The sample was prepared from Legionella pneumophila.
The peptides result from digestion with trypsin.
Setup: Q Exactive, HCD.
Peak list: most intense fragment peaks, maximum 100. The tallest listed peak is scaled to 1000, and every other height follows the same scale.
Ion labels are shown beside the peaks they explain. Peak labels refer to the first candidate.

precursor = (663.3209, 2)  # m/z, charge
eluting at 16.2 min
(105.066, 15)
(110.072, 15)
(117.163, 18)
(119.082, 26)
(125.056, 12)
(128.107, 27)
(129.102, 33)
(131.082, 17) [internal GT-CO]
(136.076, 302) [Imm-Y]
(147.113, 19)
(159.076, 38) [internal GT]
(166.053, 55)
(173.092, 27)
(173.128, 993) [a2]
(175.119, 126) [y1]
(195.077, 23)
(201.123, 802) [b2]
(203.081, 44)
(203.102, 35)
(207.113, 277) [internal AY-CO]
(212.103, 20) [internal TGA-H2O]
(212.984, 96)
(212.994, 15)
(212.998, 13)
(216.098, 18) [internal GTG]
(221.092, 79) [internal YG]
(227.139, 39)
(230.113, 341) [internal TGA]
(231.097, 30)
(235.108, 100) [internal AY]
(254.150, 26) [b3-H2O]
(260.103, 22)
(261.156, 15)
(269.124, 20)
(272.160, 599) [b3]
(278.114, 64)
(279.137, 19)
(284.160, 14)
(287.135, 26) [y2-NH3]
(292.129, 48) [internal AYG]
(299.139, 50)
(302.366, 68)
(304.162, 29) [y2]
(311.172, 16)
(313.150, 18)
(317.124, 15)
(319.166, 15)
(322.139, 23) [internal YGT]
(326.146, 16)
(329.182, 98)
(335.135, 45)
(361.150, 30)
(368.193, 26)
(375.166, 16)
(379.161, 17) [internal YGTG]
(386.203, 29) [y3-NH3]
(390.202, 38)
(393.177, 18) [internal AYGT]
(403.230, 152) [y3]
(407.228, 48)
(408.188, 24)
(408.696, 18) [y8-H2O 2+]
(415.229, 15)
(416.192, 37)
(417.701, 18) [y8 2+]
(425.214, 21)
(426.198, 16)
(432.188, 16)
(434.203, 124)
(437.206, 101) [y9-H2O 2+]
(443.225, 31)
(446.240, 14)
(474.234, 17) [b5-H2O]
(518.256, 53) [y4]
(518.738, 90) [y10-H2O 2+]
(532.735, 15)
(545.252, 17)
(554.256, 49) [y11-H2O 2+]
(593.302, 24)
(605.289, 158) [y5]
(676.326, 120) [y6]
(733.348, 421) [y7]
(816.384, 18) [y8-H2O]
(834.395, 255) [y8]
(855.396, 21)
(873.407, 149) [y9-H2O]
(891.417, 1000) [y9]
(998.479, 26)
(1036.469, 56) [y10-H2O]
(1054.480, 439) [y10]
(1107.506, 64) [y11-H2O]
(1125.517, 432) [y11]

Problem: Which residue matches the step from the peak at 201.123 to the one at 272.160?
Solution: The gap is 71.037, which matches alanine (A), residue mass 71.037.

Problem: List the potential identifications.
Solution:
1) SIAYGTGASDVER: almost certain

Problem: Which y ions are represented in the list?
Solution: y1, y2, y3, y4, y5, y6, y7, y8, y9, y10 and y11.

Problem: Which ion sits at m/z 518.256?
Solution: That's y4 at m/z 518.256, in other words the last 4 residues (DVER), charge 1+.

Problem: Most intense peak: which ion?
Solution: The ion observed at m/z 891.417 is y9. It represents the last 9 residues (GTGASDVER), charge 1+.